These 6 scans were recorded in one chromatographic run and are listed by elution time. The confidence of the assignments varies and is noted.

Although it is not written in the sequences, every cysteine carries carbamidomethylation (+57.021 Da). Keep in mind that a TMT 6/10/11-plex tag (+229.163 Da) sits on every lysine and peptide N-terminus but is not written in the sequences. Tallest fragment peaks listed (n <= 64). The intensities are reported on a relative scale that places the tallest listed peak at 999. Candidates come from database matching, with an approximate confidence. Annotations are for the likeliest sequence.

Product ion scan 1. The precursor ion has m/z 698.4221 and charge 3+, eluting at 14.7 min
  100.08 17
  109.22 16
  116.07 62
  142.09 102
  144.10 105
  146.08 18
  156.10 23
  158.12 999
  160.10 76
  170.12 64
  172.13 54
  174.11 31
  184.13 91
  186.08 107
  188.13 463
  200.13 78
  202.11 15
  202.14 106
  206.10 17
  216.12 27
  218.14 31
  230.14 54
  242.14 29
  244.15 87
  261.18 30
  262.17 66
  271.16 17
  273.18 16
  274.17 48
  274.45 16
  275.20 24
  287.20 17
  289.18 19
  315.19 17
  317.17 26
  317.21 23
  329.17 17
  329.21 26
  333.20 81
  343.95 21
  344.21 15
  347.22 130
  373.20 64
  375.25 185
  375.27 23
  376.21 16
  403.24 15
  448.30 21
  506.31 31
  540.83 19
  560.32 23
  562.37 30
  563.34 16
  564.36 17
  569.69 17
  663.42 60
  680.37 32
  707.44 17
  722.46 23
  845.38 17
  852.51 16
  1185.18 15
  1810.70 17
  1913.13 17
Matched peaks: -
Proposed peptide: unassigned

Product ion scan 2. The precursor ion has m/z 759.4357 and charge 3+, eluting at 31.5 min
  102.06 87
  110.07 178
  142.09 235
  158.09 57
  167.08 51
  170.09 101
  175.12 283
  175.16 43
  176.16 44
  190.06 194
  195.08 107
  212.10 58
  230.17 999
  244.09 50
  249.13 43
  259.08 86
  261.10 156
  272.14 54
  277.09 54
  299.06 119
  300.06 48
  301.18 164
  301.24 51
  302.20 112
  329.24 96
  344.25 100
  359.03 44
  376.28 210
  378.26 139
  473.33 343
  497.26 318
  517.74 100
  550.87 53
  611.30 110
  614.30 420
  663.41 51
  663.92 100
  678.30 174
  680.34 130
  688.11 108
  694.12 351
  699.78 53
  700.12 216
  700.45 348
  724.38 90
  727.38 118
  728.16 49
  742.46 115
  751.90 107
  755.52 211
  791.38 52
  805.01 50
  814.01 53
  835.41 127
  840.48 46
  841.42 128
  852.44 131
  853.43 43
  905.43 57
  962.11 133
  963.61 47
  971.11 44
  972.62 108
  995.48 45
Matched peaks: -
Proposed peptide: no confident match

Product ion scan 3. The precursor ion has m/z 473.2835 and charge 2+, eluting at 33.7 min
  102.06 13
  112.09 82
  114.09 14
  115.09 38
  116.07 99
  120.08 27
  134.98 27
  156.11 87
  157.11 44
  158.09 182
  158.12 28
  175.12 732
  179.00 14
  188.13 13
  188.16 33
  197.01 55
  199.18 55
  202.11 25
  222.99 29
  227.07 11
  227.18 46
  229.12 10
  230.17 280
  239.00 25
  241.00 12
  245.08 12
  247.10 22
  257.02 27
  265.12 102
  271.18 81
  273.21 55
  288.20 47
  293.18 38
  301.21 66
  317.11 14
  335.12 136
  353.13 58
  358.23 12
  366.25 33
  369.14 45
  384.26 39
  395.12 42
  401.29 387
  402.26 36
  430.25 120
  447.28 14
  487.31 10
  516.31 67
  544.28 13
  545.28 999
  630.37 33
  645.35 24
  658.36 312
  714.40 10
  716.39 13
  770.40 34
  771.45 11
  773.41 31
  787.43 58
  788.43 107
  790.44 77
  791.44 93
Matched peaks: -
Proposed peptide: unidentified

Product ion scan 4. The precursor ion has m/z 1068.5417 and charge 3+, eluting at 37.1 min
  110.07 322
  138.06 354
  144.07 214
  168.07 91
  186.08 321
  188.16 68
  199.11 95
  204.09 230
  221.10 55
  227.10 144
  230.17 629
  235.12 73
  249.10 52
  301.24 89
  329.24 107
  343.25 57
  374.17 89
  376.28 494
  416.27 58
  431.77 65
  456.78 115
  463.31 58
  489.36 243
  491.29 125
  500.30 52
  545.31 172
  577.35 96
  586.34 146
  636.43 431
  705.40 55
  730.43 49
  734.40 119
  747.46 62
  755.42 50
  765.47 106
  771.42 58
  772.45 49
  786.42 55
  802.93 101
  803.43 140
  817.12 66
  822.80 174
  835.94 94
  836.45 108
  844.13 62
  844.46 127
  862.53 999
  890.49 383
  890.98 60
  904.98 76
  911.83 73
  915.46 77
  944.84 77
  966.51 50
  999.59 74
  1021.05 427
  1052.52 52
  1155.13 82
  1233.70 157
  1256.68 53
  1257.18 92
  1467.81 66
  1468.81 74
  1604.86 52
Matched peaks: -
Proposed peptide: unassigned

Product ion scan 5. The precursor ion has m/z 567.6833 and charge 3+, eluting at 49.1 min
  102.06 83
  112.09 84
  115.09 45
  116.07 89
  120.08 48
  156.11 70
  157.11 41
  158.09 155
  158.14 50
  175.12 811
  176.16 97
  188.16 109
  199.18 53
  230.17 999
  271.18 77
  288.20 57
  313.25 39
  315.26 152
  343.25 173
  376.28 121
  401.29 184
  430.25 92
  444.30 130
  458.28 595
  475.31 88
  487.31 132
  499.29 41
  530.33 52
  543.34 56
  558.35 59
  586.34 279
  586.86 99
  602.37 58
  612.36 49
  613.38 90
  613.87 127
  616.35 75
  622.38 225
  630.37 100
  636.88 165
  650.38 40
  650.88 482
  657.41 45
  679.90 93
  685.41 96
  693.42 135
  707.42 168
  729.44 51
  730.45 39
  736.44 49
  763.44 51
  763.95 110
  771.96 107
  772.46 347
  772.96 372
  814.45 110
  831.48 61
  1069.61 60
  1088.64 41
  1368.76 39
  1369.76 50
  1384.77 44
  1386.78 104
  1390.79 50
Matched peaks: [(175.12, "y1 +R"), (288.20, "y2 +L"), (401.29, "y3 +L"), (530.33, "y4 +E"), (444.30, "y5(2+) +K"), (558.35, "y7(2+) +VE"), (622.38, "y8(2+) +Q"), (679.90, "y9(2+) +D"), (343.25, "b1 +L"), (458.28, "b2 +D"), (586.34, "b3 +Q"), (685.41, "b4 +V"), (814.45, "b5 +E"), (650.88, "b7(2+) +KE"), (707.42, "b8(2+) +L"), (157.11, "y1-H2O"), (158.09, "y1-NH3"), (271.18, "y2-NH3"), (613.38, "y8-H2O(2+)"), (613.87, "y8-NH3(2+)"), (315.26, "a1"), (657.41, "a4"), (487.31, "EK internal"), (616.35, "EKE internal"), (729.44, "EKEL internal"), (102.06, "immonium E"), (112.09, "immonium R-NH3"), (230.17, "cleaved tag")]
Proposed peptide: LDQVEKELLR
Confidence: 99%

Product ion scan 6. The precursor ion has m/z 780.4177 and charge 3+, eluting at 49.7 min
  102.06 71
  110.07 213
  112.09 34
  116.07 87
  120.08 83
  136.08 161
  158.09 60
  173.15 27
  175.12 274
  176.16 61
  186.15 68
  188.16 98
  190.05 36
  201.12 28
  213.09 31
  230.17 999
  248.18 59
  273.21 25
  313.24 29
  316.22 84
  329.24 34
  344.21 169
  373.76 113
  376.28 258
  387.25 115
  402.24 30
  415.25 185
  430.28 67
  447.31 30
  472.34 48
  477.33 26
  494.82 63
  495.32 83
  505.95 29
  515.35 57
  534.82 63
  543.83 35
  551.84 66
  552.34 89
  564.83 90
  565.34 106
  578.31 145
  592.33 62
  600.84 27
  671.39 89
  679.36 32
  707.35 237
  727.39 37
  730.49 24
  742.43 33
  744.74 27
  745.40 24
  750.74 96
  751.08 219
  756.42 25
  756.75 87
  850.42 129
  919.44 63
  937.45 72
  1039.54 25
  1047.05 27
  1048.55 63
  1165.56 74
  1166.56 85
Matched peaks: -
Proposed peptide: no reliable match

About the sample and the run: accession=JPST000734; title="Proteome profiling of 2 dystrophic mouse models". In terms of species, the sample is from Mus musculus. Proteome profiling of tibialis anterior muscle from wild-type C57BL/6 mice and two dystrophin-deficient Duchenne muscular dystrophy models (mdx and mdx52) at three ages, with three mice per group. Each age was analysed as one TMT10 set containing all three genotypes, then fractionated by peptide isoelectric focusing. Experimental condition: strain: C57BL/6 background; material: tibialis anterior muscle; health: mixed: healthy and Duchenne muscular dystrophy models; time: 80 weeks of age; multiplexed genotypes: wild type, mdx, mdx52 (3 mice each); fraction: IEF fraction 61. The sample was digested using trypsin. Instrument: Q Exactive, HCD.